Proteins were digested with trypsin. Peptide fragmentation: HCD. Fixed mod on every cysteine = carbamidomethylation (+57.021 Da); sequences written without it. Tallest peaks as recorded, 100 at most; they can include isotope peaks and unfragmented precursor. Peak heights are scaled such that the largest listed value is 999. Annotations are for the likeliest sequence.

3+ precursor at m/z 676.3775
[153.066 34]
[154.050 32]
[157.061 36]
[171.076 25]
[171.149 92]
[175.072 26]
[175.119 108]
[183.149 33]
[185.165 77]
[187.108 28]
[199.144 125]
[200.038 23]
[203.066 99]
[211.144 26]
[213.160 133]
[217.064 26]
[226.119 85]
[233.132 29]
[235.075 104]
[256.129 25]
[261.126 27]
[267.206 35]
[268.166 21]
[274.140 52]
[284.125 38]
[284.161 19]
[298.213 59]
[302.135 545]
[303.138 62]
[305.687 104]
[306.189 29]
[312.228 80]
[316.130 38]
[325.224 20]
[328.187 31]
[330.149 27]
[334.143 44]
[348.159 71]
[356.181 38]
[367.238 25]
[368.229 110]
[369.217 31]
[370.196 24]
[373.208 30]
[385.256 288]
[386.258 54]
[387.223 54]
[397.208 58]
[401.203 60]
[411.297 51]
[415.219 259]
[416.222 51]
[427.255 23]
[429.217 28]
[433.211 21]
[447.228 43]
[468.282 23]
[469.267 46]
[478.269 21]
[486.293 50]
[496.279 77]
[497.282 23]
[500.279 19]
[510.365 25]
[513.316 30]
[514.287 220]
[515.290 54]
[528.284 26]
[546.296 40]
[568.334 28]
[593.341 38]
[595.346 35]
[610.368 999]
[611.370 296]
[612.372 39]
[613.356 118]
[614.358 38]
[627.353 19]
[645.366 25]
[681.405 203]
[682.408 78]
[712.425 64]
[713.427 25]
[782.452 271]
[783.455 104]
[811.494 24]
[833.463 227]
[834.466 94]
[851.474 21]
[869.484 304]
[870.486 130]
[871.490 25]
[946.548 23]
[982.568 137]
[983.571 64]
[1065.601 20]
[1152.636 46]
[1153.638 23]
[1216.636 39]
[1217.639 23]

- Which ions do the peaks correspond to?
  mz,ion
171.149,internal VV-CO
175.072,a2
175.119,y1
183.149,internal PI-CO
185.165,internal VL-CO
187.108,internal VS
199.144,internal VV
203.066,b2
211.144,internal PI
213.160,internal VL
217.064,internal SM[Oxidation]-H2O
226.119,internal PQ
233.132,internal M[Oxidation]L-CO
235.075,internal SM[Oxidation]
261.126,internal M[Oxidation]L
274.140,a3
284.125,b3-H2O
298.213,internal VVV
302.135,b3
303.138,b3 13C
305.687,y5^2
306.189,y5^2 13C
312.228,internal VLV
316.130,internal VSM[Oxidation]-H2O
328.187,internal DVL
330.149,internal SM[Oxidation]L-H2O
334.143,internal VSM[Oxidation]
348.159,internal SM[Oxidation]L
368.229,y3-NH3
373.208,internal LSTA
385.256,y3
386.258,y3 13C
387.223,a4
397.208,b4-H2O
411.297,internal VLVV
415.219,b4
416.222,b4 13C
427.255,internal DVLV
433.211,internal VVSM[Oxidation]
447.228,internal VSM[Oxidation]L
486.293,a5
496.279,b5-H2O
497.282,b5-H2O 13C
513.316,y4
514.287,b5
515.290,b5 13C
593.341,y5-NH3
595.346,b6-H2O
610.368,y5
611.370,y5 13C
612.372,y5 13C2
613.356,b6
614.358,b6 13C
681.405,y6
682.408,y6 13C
712.425,b7
713.427,b7 13C
782.452,y7
783.455,y7 13C
811.494,b8
851.474,y8-H2O
869.484,y8
870.486,y8 13C
871.490,y8 13C2
982.568,y9
983.571,y9 13C
1065.601,y10-CH4SO
1152.636,y11-CH4SO
1153.638,y11-CH4SO 13C
1216.636,y11
1217.639,y11 13C

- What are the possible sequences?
  SDVLVVVVSM[Oxidation]LSTAPQPIR
Reliability: firm, 99%

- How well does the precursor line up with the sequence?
  The m/z calculates to 676.3784, so the error is -1.3 ppm.

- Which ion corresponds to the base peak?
  m/z 610.368 is due to y5, that is, the last 5 residues (PQPIR), charge 1+.

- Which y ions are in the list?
  y1, y3, y4, y5, y6, y7, y8, y9 and y11.

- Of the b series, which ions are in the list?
  b2, b3, b4, b5, b6, b7 and b8.